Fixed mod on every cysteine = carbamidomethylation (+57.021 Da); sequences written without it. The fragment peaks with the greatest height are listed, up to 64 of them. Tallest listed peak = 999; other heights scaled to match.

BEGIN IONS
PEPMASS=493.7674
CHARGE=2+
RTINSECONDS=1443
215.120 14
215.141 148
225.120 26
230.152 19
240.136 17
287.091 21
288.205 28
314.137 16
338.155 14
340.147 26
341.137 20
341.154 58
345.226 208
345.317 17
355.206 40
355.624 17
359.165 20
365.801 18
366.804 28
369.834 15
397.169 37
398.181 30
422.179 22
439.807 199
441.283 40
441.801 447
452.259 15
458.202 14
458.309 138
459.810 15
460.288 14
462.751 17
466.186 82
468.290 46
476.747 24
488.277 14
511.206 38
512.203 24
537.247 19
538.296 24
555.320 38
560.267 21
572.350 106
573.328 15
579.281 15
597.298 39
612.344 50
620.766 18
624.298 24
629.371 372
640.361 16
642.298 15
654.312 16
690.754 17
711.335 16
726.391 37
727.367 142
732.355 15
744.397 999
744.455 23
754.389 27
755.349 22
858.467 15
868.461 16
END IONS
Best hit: EIDGNIGLR, probability 99%
Mods: none; Calculated mass: 985.5193 Da; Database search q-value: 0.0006; Organism: Caulobacter vibrioides; Order not shown by the fragments: E1-I2, L8-R9
Peak annotations:
215.141,a2
225.120,b2-H2O
288.205,y2
340.147,b3-H2O
345.226,y3
397.169,b4-H2O
441.283,y4-NH3
458.309,y4
511.206,b5-H2O
512.203,b5-NH3
555.320,y5-NH3
572.350,y5
612.344,y6-NH3
624.298,b6-H2O
629.371,y6
642.298,b6
726.391,y7-H2O
727.367,y7-NH3
744.397,y7

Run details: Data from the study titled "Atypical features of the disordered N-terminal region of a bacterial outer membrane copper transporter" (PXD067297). Species: Caulobacter vibrioides NA1000. Recorded for this sample: strain: NA1000; medium: PYE. Protein cleavage by trypsin. Spectrometer: timsTOF Pro.